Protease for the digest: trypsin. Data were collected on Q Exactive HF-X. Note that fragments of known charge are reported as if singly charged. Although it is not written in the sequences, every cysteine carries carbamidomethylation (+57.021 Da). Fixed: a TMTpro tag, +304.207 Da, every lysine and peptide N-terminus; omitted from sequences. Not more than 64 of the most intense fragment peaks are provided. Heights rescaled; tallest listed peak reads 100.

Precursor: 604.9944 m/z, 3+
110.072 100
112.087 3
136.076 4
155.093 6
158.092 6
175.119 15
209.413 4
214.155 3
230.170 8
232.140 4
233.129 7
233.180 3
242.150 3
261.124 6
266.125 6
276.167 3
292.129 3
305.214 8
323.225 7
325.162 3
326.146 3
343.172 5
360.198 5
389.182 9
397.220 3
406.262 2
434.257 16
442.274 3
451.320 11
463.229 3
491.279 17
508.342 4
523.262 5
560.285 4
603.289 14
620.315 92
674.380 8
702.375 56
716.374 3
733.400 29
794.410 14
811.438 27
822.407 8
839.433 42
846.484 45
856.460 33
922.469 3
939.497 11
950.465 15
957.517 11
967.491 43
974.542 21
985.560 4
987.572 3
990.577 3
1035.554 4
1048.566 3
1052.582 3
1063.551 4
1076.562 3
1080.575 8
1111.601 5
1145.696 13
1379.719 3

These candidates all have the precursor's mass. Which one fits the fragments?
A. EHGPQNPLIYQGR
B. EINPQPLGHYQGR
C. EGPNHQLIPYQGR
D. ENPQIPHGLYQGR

EGPNHQLIPYQGR (C). Tally of matched b and y ions: 8 for A, 6 for B, 16 for C and 6 for D.

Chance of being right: 0.99
Peak assignments: 110.07 is imm. H | 112.09 is imm. R-17 | 136.08 is imm. Y | 158.09 is y1-17 | 175.12 is y1 | 214.16 is int QL-28 | 232.14 is y2 | 233.13 is int PY-28 | 242.15 is int QL | 261.12 is int PY | 266.13 is int HQ | 292.13 is int YQ | 305.21 is tag ion | 343.17 is y3-17 | 360.20 is y3 | 389.18 is int PYQ | 406.26 is a1 | 434.26 is b1 | 491.28 is b2 | 523.26 is y4 | 603.29 is y5-17 | 620.32 is y5 | 674.38 is a4 | 702.38 is b4 | 716.37 is y6-17 | 733.40 is y6 | 811.44 is a5 | 822.41 is b5-17 | 839.43 is b5 | 846.48 is y7 | 939.50 is a6 | 950.47 is b6-17 | 957.52 is y8-17 | 967.49 is b6 | 974.54 is y8 | 1052.58 is a7 | 1063.55 is b7-17 | 1080.58 is b7 | 1111.60 is y9 | 1379.72 is y12